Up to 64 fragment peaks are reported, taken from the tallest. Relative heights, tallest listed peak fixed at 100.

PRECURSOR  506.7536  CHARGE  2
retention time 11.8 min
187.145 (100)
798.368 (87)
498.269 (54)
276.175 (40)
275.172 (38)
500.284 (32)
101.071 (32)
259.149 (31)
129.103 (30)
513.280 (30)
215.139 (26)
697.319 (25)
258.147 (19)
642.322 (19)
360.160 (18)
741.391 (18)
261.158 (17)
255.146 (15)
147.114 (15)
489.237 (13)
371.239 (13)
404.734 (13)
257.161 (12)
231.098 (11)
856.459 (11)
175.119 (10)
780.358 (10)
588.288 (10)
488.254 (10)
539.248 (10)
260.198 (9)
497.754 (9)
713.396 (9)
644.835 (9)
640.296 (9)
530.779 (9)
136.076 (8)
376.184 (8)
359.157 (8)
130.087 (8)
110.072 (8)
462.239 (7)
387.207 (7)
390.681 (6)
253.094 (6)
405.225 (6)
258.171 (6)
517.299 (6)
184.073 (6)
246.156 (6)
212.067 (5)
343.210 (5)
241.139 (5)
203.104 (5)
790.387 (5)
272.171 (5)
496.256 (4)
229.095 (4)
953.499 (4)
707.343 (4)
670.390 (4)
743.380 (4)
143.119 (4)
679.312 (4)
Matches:
- TLTGTYDGGK (99%)
Mods: none
Molecular formula: C43H69N11O17
Precursor error: +5.3 ppm
Bond coverage: 7 of 9
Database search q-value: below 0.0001
Protein match: Hemolysin-type calcium-binding repeat protein (DVU_1012, Q72DB7)
Neutral mass: 1011.493 Da
Annotated peaks: a(2) at 187.145; y(8) at 798.368; y(1)-H2O at 129.103; b(2) at 215.139; y(7) at 697.319; y(3) at 261.158; y(1) at 147.114; y(8)-H2O at 780.358; y(5) at 539.248; y(6) at 640.296; imm(Y) at 136.076; y(4) at 376.184; y(4)-NH3 at 359.157; y(1)-NH3 at 130.087; y(8)-H2O²⁺ at 390.681; y(7)-H2O at 679.312
Further peaks fit a co-eluting peptide: RLQDEVPR [z=2] - y(1) at 175.119; y(2) at 272.171; y(3) at 371.239; y(4) at 500.284; b(4) at 513.280; b(5) at 642.322; b(6) at 741.391; y(7) at 856.459

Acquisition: Organisms in this study: Nitratidesulfovibrio vulgaris str. Hildenborough and Methanococcus maripaludis S2. Conditions of this sample: material: whole cells; medium: CCMA medium, anaerobic, 37 °C; time: stationary phase. The protease here was trypsin. How were the spectra acquired? On Orbitrap Exploris 480, using HCD.